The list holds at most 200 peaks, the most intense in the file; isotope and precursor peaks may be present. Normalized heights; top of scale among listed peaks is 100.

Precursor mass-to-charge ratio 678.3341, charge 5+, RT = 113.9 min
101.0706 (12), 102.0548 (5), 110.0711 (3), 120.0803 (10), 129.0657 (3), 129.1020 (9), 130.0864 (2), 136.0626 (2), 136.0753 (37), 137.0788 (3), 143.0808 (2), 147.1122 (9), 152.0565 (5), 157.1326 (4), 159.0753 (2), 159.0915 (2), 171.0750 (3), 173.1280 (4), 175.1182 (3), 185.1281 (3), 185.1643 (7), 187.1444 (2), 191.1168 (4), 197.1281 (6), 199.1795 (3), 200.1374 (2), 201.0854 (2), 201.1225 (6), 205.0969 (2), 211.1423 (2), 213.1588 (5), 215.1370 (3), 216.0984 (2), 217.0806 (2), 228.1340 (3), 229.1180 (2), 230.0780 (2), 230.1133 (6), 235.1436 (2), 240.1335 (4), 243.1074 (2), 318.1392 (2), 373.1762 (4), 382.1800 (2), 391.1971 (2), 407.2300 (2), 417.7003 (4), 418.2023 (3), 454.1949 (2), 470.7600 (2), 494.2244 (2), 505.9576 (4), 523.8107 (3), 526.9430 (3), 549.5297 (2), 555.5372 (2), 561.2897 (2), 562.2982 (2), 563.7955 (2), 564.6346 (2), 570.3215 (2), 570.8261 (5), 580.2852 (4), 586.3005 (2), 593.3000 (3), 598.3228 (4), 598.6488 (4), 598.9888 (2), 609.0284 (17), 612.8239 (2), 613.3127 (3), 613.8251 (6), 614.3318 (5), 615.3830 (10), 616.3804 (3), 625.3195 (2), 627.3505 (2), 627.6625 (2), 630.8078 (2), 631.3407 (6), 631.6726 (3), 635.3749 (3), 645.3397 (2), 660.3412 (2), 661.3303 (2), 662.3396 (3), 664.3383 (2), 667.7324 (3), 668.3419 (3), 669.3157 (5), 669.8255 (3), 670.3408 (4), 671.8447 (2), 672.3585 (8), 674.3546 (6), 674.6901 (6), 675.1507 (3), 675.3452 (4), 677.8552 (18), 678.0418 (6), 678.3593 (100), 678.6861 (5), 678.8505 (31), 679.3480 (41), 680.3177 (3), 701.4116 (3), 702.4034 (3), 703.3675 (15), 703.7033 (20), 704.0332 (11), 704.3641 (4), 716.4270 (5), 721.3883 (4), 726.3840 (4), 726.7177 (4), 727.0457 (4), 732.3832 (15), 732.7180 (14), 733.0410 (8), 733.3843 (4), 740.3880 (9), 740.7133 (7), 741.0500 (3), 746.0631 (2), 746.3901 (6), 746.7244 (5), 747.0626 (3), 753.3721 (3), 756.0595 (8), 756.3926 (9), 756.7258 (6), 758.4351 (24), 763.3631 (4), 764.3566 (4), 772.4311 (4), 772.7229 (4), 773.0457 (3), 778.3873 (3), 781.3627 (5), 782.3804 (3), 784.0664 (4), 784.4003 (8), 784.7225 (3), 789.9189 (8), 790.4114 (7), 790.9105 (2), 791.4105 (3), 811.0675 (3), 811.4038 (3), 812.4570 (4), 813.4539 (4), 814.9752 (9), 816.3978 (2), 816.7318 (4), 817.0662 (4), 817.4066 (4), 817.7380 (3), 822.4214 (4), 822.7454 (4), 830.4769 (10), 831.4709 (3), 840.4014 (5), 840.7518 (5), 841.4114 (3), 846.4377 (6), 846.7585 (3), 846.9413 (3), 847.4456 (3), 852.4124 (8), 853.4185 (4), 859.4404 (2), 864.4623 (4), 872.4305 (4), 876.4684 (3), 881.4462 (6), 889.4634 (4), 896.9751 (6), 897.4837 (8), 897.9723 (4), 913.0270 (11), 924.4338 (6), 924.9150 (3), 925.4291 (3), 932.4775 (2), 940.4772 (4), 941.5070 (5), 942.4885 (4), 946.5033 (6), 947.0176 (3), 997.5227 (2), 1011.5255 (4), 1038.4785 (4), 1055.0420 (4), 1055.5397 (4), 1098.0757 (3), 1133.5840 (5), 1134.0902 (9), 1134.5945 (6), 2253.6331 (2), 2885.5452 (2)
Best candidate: KSETFSTAADNQSEVTIHVLQGERPMAAQNK
Conf.: 0.99
Lower-ranked matches: none found
PTMs: none; Calculated mass: 3386.6525 Da; Error: -5.4 ppm; Share of listed intensity explained: 23%; Cleavages seen: 17 of 30
Marked peaks: immonium Q = 101.0706, immonium E = 102.0548, immonium H = 110.0711, immonium F = 120.0803, y_1-H2O = 129.1020, y_1-NH3 = 130.0864, y_1 = 147.1122, b_7-H2O^2+ = 382.1800, b_7^2+ = 391.1971, b_8-H2O^2+ = 417.7003, b_8-H2O^2+ iso1 = 418.2023, y_14^3+ = 526.9430, y_15^3+ = 564.6346, b_5 = 593.3000, y_16^3+ = 598.3228, y_17^3+ = 631.3407, y_17^3+ iso1 = 631.6726, y_6 = 662.3396, y_12^2+ = 671.8447, y_18^3+ = 674.3546, y_18^3+ iso1 = 674.6901, b_6 = 680.3177, y_19^3+ = 703.3675, y_19^3+ iso1 = 703.7033, y_19^3+ iso2 = 704.0332, y_19^3+ iso3 = 704.3641, y_13^2+ = 721.3883, y_20^3+ = 746.0631, a_7 = 753.3721, b_7-H2O = 763.3631, b_7-NH3 = 764.3566, b_7 = 781.3627, y_21^3+ = 784.0664, y_21^3+ iso1 = 784.4003, y_14^2+ = 789.9189, y_22^3+ = 822.4214, y_15^2+ = 846.4377, y_15^2+ iso1 = 846.9413, y_15^2+ iso2 = 847.4456, b_8 = 852.4124, b_8 iso1 = 853.4185, y_16^2+ = 896.9751, y_16^2+ iso1 = 897.4837, y_26^3+ = 932.4775, y_17^2+ = 946.5033, b_10 = 1038.4785

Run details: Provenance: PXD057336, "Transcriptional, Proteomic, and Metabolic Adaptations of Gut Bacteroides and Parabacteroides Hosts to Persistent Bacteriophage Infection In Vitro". Digest: trypsin. MS instrument: Orbitrap Exploris 480 | fragmentation: HCD.